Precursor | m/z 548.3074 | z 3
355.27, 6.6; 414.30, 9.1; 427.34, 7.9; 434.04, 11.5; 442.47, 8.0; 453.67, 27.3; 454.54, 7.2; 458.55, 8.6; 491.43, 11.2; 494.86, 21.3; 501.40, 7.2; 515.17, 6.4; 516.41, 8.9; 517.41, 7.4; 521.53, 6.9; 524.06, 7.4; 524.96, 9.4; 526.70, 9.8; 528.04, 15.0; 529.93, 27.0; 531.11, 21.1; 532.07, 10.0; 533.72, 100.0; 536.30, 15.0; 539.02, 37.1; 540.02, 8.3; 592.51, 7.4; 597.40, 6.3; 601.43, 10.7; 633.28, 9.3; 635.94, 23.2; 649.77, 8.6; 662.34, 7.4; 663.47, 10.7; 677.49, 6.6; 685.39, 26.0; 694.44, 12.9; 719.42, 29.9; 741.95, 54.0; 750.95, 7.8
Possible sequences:
1. AAIVSPAAATAGTEVVSK | 90%
Modifications: none
Error: +4.0 ppm
Share of listed intensity explained: 35%
Cleavages seen: 8 of 17
Species: Trypanosoma brucei
Stretches of unproven order: A7-T10, T13-K18
Marked peaks:
355.27, 6.6 <b4>; 414.30, 9.1 <y4-H2O or a5>; 427.34, 7.9 <b10(2+)>; 434.04, 11.5 <unknown>; 442.47, 8.0 <unknown>; 453.67, 27.3 <unknown>; 454.54, 7.2 <unknown>; 458.55, 8.6 <unknown>; 491.43, 11.2 <b12(2+)>; 494.86, 21.3 <unknown>; 501.40, 7.2 <unknown>; 515.17, 6.4 <unknown>; 516.41, 8.9 <unknown>; 517.41, 7.4 <unknown>; 521.53, 6.9 <unknown>; 524.06, 7.4 <unknown>; 524.96, 9.4 <unknown>; 526.70, 9.8 <unknown>; 528.04, 15.0 <unknown>; 529.93, 27.0 <unknown>; 531.11, 21.1 <unknown>; 532.07, 10.0 <unknown>; 533.72, 100.0 <unknown>; 536.30, 15.0 <unknown>; 539.02, 37.1 <b6>; 540.02, 8.3 <b6+i>; 592.51, 7.4 <unknown>; 597.40, 6.3 <b14-H2O(2+)>; 601.43, 10.7 <y13(2+)>; 633.28, 9.3 <unknown>; 635.94, 23.2 <unknown>; 649.77, 8.6 <unknown>; 662.34, 7.4 <y6>; 663.47, 10.7 <b8-H2O>; 677.49, 6.6 <unknown>; 685.39, 26.0 <unknown>; 694.44, 12.9 <y15(2+)>; 719.42, 29.9 <y7>; 741.95, 54.0 <y16-H2O(2+)>; 750.95, 7.8 <y16(2+)>

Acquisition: The sample under study is from Trypanosoma brucei. The study examines whether the Trypanosoma brucei zinc-finger protein UMSBP2 acts as a chromatin remodeler. Proteins binding UMSBP2 were captured from cell lysate on an affinity column carrying UMSBP2, eluted with high salt, separated by SDS-PAGE, and gel bands were identified by LC-MS/MS. Recorded for this sample: material: cell lysate; treatment: affinity pull-down with TbUMSBP2 bait; extract: high-salt eluate, SDS-PAGE gel band, tryptic digest. Digestion of the proteins employed trypsin. MS2 spectra: CID, acquired on LTQ Orbitrap. Fragment tolerance: 0.5 m/z.